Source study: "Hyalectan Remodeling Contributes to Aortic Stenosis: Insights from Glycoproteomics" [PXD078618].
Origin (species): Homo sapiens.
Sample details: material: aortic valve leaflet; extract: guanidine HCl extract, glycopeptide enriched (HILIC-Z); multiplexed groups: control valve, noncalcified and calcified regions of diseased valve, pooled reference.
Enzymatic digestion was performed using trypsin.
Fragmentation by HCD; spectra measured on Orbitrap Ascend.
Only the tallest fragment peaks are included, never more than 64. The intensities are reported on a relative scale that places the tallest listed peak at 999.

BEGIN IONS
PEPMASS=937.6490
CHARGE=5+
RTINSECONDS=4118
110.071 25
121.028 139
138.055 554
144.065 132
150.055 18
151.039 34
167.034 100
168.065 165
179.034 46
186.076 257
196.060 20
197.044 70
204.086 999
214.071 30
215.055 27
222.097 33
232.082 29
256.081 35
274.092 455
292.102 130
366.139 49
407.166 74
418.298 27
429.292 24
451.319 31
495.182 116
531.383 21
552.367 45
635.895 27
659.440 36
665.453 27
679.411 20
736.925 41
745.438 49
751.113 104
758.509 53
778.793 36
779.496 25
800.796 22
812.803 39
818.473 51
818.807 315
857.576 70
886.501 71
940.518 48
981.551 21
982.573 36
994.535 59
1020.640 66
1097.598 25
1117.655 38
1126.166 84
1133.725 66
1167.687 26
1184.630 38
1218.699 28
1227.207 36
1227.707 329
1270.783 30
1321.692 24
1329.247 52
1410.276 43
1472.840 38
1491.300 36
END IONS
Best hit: not identified
Neutral mass: 4683.209 Da